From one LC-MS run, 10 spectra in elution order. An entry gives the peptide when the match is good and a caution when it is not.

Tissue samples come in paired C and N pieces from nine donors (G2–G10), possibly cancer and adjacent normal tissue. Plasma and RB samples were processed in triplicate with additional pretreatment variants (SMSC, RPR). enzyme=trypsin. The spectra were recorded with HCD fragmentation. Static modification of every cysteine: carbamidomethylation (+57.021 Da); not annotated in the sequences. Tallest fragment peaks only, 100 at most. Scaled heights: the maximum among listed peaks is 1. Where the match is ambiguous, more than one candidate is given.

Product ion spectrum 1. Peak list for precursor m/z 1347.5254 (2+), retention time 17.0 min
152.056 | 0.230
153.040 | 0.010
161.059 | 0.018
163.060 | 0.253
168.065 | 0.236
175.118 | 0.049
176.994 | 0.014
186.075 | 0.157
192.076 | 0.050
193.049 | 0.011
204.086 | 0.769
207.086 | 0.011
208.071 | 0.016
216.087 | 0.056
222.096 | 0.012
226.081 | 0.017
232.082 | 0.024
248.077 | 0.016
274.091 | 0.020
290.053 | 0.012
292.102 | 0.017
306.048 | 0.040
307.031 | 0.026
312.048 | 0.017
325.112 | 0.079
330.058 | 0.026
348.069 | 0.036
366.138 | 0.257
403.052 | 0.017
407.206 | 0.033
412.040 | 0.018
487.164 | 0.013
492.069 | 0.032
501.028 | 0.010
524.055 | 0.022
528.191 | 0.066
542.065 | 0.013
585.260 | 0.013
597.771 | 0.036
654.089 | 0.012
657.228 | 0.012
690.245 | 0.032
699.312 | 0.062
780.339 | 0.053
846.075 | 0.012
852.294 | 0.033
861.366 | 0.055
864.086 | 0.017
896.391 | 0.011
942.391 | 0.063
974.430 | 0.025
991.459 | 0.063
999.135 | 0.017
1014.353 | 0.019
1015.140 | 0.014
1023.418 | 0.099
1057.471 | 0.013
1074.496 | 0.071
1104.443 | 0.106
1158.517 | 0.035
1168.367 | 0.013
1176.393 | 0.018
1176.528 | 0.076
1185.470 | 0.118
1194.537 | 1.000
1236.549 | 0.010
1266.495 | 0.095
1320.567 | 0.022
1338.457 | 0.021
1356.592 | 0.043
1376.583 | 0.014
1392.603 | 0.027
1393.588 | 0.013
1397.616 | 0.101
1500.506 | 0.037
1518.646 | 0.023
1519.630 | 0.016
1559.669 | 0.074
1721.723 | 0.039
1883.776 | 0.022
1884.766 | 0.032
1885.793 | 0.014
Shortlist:
- ENNNITMR, glycosylated (about 1703 Da of glycan, composition uncertain): 90%
Peak annotations: 168.065 (HexNAc-2H2O oxonium), 175.118 (y1), 186.075 (HexNAc-H2O oxonium), 204.086 (HexNAc oxonium), 226.081 (b2-H2O), 366.138 (HexHexNAc oxonium), 407.206 (y3), 528.191 (Hex2HexNAc oxonium), 585.260 (b5), 597.771 (Y1^2+), 699.312 (Y2^2+), 780.339 (Y3^2+), 861.366 (Y4^2+), 942.391 (Y5^2+), 991.459 (Y0), 1194.537 (Y1), 1397.616 (Y2), 1559.669 (Y3), 1721.723 (Y4), 1883.776 (Y5), 1884.766 (Y5 isotope)

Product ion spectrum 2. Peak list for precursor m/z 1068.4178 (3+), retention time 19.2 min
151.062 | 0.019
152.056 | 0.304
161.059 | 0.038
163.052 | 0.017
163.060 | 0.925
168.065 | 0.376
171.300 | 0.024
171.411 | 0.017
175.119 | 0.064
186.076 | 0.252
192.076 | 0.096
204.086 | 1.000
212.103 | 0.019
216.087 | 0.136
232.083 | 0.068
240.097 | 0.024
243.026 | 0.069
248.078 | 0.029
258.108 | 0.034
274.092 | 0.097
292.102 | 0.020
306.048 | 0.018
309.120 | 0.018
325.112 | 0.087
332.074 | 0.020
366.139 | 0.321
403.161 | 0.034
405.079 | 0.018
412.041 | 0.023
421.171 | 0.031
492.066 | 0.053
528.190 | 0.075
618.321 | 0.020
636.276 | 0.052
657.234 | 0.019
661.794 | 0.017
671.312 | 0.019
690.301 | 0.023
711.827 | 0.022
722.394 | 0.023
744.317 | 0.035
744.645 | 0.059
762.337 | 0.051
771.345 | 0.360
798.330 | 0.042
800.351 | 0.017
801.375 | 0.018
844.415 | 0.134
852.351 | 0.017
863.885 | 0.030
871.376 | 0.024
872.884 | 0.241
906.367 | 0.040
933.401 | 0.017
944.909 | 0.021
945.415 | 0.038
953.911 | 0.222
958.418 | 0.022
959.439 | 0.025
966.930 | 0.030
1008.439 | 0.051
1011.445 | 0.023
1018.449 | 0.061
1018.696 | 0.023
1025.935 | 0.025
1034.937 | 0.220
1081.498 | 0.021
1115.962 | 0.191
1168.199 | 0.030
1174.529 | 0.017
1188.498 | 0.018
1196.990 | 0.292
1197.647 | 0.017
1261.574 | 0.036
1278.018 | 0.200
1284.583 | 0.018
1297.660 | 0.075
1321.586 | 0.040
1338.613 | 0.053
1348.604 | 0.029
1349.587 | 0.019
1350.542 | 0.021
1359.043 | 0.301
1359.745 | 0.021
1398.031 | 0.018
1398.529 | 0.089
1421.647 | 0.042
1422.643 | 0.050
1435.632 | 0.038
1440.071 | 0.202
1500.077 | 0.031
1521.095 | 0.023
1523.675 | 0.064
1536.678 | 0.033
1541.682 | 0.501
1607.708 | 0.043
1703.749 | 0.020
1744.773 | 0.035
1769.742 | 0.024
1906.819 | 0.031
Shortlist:
- EQYIHENYSR plus an N-glycan near 1865 Da; its composition is open: 90%
Peak annotations: 168.065 (HexNAc-2H2O oxonium), 175.119 (y1), 186.076 (HexNAc-H2O oxonium), 204.086 (HexNAc oxonium), 240.097 (b2-H2O), 258.108 (b2), 366.139 (HexHexNAc oxonium), 403.161 (b3-H2O), 421.171 (b3), 528.190 (Hex2HexNAc oxonium), 636.276 (Y3^3+), 671.312 (b5), 690.301 (Y4^3+), 744.317 (Y5^3+), 744.645 (Y5^3+ isotope), 771.345 (Y1^2+), 800.351 (b6), 872.884 (Y2^2+), 953.911 (Y3^2+), 1034.937 (Y4^2+), 1081.498 (y8), 1115.962 (Y5^2+), 1338.613 (Y0), 1541.682 (Y1), 1744.773 (Y2), 1906.819 (Y3)

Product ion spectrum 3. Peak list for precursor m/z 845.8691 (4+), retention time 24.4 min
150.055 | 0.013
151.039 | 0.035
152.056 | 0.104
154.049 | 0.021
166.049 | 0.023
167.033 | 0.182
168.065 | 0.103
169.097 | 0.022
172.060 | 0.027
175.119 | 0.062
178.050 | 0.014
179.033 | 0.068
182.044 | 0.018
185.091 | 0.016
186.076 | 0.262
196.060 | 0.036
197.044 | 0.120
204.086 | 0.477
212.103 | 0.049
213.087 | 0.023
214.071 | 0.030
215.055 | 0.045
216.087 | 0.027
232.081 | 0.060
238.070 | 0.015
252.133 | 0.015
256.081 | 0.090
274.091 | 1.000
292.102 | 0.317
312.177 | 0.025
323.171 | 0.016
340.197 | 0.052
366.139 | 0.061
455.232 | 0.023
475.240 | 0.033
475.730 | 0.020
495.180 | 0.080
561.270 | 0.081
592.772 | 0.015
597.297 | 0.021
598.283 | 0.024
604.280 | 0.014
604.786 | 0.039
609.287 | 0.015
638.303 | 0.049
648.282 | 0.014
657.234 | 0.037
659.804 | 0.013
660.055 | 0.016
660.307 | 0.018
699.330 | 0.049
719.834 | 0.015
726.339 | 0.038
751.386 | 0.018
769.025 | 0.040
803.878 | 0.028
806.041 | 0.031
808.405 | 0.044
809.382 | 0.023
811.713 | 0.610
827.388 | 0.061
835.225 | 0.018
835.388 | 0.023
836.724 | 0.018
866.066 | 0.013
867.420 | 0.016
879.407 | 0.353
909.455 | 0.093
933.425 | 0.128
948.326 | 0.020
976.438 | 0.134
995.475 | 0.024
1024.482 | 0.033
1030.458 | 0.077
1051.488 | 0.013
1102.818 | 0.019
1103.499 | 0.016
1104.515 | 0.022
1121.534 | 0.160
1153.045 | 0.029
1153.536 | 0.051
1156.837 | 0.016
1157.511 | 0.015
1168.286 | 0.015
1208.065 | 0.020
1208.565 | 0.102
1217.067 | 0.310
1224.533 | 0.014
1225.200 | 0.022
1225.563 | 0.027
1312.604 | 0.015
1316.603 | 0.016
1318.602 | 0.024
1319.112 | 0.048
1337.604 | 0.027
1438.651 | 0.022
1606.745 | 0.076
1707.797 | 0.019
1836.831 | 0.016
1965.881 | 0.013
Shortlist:
- GAPNKEETPATESPDTGLYYHR, carrying O-linked sugar of composition HexNAc1Hex1NeuAc2 (+947.323 Da) at an undetermined site: 90%
Peak annotations: 168.065 (HexNAc-2H2O oxonium), 169.097 (int(AP)), 175.119 (y1), 185.091 (int(SP)), 186.076 (HexNAc-H2O oxonium), 204.086 (HexNAc oxonium), 212.103 (int(PN)), 213.087 (int(PD)), 274.091 (NeuAc-H2O oxonium), 292.102 (NeuAc oxonium), 312.177 (y2), 340.197 (int(PNK)), 366.139 (HexHexNAc oxonium), 455.232 (y7^2+), 475.240 (y3), 561.270 (y9^2+), 597.297 (b6), 598.283 (int(PNKEE)), 604.280 (b12-H2O^2+), 604.786 (y10^2+), 638.303 (y4), 657.234 (HexHexNAcNeuAc oxonium), 659.804 (Y1^4+), 660.055 (Y1^4+ isotope), 660.307 (y11-H2O^2+), 699.330 (int(PNKEET)), 719.834 (y12^2+), 726.339 (b7), 751.386 (y5), 769.025 (y20^3+), 803.878 (y14^2+), 808.405 (y6), 809.382 (b8-H2O), 811.713 (Y0^3+), 827.388 (b8), 879.407 (Y1^3+), 909.455 (y7), 995.475 (b10), 1024.482 (y8), 1104.515 (y19^2+), 1121.534 (y9), 1153.045 (y20^2+), 1153.536 (y20^2+ isotope), 1208.565 (y10), 1217.067 (Y0^2+), 1225.563 (b12), 1312.604 (b13), 1318.602 (Y1^2+), 1319.112 (Y1^2+ isotope), 1337.604 (y11), 1438.651 (y12), 1606.745 (y14), 1707.797 (y15), 1836.831 (y16), 1965.881 (y17)

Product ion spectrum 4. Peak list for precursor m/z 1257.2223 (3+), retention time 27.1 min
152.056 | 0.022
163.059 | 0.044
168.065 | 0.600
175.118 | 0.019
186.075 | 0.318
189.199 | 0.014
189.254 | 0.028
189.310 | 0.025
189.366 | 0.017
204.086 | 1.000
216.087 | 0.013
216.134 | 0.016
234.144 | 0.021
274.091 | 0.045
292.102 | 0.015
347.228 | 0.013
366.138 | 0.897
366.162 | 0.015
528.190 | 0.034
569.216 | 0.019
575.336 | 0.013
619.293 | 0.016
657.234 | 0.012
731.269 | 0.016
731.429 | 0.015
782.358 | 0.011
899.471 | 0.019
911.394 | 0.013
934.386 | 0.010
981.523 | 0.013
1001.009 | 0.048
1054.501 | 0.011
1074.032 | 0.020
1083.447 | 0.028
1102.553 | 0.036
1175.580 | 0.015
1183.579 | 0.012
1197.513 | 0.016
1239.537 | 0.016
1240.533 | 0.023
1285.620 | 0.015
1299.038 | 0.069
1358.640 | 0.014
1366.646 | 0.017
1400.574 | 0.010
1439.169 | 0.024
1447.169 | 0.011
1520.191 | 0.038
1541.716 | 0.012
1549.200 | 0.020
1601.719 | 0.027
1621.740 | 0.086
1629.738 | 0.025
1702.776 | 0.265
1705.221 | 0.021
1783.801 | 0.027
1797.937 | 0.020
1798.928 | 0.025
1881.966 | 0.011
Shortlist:
- IISKNCTSYGVLDISK, glycosylated (about 1972 Da of glycan, composition uncertain): 90%
Peak annotations: 168.065 (HexNAc-2H2O oxonium), 186.075 (HexNAc-H2O oxonium), 204.086 (HexNAc oxonium), 216.134 (y2-H2O), 234.144 (y2), 347.228 (y3), 366.138 (HexHexNAc oxonium), 528.190 (Hex2HexNAc oxonium), 575.336 (y5), 731.429 (y7), 899.471 (Y0^2+), 981.523 (y9), 1001.009 (Y1^2+), 1074.032 (Y1+Fuc^2+), 1102.553 (Y2^2+), 1175.580 (Y2+Fuc^2+), 1183.579 (Y3^2+), 1797.937 (Y0), 1798.928 (Y0 isotope)

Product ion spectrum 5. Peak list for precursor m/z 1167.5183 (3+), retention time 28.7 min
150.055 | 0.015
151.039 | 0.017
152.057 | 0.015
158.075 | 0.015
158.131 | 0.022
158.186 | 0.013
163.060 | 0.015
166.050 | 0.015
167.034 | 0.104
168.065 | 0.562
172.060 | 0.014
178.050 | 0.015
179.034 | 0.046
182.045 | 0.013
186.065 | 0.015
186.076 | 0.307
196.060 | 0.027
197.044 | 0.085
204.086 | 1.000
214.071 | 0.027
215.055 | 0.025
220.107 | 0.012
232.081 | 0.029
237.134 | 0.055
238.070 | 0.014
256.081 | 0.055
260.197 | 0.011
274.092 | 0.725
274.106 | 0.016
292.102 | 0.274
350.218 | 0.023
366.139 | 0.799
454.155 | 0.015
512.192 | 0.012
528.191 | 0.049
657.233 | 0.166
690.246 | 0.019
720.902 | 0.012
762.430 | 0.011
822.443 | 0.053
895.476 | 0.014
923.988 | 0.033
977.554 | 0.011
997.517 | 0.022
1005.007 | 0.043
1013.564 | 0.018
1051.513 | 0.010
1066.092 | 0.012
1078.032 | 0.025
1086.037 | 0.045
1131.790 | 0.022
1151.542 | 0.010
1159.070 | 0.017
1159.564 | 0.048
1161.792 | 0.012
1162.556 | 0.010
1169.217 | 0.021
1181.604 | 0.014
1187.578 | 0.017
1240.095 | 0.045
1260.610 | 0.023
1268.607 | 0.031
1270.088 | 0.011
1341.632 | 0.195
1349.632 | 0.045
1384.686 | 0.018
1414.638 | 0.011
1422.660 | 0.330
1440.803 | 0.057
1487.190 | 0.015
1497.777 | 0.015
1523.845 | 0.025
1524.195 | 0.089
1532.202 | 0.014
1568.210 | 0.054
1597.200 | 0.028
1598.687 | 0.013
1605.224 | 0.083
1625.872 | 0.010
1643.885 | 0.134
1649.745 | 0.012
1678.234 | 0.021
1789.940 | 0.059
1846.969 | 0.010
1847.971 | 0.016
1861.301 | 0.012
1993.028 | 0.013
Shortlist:
- VHIN[Glycan:HexNAc4Hex5Fuc1NeuAc1]TTSDSILLK: 90%
Stretches of unproven order: V1-H2, T5-L11, L12-K13
Peak annotations: 168.065 (HexNAc-2H2O oxonium), 186.076 (HexNAc-H2O oxonium), 204.086 (HexNAc oxonium), 237.134 (b2), 260.197 (y2), 274.092 (NeuAc-H2O oxonium), 292.102 (NeuAc oxonium), 350.218 (b3), 366.139 (HexHexNAc oxonium), 512.192 (HexHexNAcFuc oxonium), 528.191 (Hex2HexNAc oxonium), 657.233 (HexHexNAcNeuAc oxonium), 720.902 (Y0^2+), 822.443 (Y1^2+), 895.476 (Y1+Fuc^2+), 923.988 (Y2^2+), 977.554 (y9), 1005.007 (Y3^2+), 1051.513 (b10-NH3), 1086.037 (Y4^2+), 1181.604 (b11), 1440.803 (Y0), 1643.885 (Y1), 1789.940 (Y1+Fuc), 1846.969 (Y2), 1847.971 (Y2 isotope), 1993.028 (Y2+Fuc)

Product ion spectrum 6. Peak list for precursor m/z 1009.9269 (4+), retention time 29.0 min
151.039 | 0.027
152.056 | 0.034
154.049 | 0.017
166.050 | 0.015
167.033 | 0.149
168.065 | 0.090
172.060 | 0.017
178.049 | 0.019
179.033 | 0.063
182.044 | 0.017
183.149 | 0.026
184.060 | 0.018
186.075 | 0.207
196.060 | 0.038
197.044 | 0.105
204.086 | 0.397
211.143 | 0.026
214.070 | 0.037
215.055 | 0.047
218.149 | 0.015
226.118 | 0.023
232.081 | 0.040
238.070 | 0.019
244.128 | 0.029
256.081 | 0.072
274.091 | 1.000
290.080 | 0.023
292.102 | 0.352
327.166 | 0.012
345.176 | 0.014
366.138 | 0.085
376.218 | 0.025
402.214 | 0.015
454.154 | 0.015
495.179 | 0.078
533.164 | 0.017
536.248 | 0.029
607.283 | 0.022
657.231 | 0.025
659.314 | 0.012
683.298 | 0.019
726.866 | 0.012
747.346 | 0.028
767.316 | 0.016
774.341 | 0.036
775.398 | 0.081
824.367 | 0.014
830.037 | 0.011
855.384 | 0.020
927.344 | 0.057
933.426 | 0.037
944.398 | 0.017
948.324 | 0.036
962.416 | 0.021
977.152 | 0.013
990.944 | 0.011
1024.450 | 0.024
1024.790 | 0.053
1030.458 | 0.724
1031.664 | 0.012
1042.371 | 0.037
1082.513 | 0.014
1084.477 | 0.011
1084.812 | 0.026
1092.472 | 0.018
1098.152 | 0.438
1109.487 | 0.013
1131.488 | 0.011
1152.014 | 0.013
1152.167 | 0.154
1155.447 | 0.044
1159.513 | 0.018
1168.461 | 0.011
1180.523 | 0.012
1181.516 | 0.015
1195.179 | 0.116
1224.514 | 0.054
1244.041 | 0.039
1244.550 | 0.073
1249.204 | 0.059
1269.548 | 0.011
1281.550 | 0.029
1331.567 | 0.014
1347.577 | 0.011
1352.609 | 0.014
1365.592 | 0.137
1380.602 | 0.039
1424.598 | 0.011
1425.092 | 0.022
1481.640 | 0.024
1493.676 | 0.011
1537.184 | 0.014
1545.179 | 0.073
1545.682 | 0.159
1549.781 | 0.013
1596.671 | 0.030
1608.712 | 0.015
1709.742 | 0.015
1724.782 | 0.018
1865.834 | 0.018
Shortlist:
- KLCEQDSTFDGVTDKPILDCCACGTAK plus O-linked sugar of composition HexNAc1Hex1NeuAc2 (+947.323 Da), site not determined: 90%
Peak annotations: 168.065 (HexNAc-2H2O oxonium), 183.149 (int(PI-CO)), 186.075 (HexNAc-H2O oxonium), 204.086 (HexNAc oxonium), 211.143 (int(PI)), 218.149 (y2), 244.128 (int(DK)), 274.091 (NeuAc-H2O oxonium), 290.080 (int(CE)), 292.102 (NeuAc oxonium), 327.166 (int(TDK-H2O)), 345.176 (int(TDK)), 366.138 (HexHexNAc oxonium), 376.218 (y4), 402.214 (b3), 533.164 (int(CEQD)), 536.248 (y5), 607.283 (y6), 657.231 (HexHexNAcNeuAc oxonium), 659.314 (b5), 683.298 (y12^2+), 747.346 (y13^2+), 767.316 (y7), 774.341 (b6), 855.384 (y15^2+), 927.344 (y8), 933.426 (y17^2+), 944.398 (b8-H2O), 962.416 (b8), 990.944 (y18^2+), 1030.458 (Y0^3+), 1042.371 (y9), 1092.472 (b9-NH3), 1098.152 (Y1^3+), 1109.487 (b9), 1155.447 (y10), 1224.514 (b10), 1281.550 (b11), 1347.577 (y12-H2O), 1352.609 (a12), 1365.592 (y12), 1380.602 (b12), 1424.598 (y25^2+), 1425.092 (y25^2+ isotope), 1481.640 (b13), 1493.676 (y13), 1545.179 (Y0^2+), 1545.682 (Y0^2+ isotope), 1596.671 (b14), 1608.712 (y14), 1709.742 (y15), 1724.782 (b15), 1865.834 (y17)

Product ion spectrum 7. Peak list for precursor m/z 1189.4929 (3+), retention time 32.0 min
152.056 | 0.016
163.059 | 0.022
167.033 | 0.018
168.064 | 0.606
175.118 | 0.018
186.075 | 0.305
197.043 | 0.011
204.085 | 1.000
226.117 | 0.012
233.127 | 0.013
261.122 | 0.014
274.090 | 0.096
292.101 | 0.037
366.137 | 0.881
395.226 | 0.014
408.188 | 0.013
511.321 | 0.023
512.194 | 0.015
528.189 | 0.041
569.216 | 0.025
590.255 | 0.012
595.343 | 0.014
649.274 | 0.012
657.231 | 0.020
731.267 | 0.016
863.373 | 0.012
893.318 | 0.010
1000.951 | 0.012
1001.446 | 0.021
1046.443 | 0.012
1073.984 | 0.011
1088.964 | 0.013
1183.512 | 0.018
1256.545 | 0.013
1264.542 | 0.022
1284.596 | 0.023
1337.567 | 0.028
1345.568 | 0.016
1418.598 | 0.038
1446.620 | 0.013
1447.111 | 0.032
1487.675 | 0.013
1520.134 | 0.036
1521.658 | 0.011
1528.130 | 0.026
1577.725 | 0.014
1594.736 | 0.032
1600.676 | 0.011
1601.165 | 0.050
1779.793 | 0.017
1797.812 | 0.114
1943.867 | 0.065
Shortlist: no reliable match

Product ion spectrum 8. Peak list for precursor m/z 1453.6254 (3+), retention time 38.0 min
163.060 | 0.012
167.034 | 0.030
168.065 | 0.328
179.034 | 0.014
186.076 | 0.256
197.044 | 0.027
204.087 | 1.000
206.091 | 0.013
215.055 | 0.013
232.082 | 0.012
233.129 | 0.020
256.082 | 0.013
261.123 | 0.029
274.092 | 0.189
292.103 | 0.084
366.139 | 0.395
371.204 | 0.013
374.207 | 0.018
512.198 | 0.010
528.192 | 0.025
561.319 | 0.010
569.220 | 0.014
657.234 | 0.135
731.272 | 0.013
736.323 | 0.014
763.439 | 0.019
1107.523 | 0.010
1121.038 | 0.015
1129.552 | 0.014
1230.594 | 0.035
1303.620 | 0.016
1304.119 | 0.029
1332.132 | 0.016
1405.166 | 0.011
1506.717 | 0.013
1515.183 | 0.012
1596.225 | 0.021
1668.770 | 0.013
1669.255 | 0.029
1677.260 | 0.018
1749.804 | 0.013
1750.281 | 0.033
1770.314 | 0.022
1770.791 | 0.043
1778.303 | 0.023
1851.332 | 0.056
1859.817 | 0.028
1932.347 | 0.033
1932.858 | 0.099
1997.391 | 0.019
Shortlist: none found

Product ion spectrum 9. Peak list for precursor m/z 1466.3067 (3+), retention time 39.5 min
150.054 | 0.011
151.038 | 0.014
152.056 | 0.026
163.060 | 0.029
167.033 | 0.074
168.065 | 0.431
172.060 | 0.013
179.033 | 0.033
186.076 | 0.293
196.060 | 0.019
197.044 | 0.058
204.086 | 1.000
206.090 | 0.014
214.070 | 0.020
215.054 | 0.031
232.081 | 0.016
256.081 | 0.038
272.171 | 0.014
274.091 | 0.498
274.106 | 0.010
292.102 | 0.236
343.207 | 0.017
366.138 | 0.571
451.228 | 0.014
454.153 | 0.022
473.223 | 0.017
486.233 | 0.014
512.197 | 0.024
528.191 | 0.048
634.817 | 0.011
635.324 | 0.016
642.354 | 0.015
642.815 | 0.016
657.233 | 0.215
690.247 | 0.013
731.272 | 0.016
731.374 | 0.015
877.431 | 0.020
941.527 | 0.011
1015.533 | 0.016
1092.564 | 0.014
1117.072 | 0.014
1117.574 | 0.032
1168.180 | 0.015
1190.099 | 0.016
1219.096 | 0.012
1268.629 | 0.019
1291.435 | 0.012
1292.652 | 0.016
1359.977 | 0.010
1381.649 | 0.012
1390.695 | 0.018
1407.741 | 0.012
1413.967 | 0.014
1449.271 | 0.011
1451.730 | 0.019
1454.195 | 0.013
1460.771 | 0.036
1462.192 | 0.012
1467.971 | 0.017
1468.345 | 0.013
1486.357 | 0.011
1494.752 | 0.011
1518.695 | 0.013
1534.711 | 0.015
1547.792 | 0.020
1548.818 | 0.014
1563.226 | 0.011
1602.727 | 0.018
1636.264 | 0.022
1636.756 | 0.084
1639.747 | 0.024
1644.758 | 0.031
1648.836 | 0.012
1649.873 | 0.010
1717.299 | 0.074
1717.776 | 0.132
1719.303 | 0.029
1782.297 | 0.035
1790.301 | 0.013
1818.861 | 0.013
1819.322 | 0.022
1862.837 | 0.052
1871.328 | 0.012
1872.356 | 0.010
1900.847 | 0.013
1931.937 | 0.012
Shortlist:
- GPNLTSPASITFTTGLEAPR with an N-glycan of about 2367 Da, composition not settled: 90%
Peak annotations: 168.065 (HexNAc-2H2O oxonium), 186.076 (HexNAc-H2O oxonium), 204.086 (HexNAc oxonium), 272.171 (y2), 274.091 (NeuAc-H2O oxonium), 292.102 (NeuAc oxonium), 343.207 (y3), 366.138 (HexHexNAc oxonium), 528.191 (Hex2HexNAc oxonium), 642.354 (y6), 657.233 (HexHexNAcNeuAc oxonium), 1015.533 (Y0^2+), 1092.564 (y10), 1117.072 (Y1^2+), 1117.574 (Y1^2+ isotope), 1460.771 (y14), 1547.792 (y15), 1648.836 (y16)

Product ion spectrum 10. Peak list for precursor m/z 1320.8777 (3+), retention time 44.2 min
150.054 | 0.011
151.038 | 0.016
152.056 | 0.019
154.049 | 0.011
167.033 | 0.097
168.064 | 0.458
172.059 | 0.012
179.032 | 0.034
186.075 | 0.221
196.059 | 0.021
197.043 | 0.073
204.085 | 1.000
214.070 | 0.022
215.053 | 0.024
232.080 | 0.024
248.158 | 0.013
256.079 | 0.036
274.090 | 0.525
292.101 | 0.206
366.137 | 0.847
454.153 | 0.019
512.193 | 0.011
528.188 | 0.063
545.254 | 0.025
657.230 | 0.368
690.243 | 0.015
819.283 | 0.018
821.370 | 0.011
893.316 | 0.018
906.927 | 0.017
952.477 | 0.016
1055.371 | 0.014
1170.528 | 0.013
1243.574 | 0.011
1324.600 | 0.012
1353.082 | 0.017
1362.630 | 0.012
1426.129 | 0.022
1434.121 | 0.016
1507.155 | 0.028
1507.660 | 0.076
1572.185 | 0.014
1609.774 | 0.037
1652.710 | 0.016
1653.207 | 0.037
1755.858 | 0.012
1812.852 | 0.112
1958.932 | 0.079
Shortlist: not identified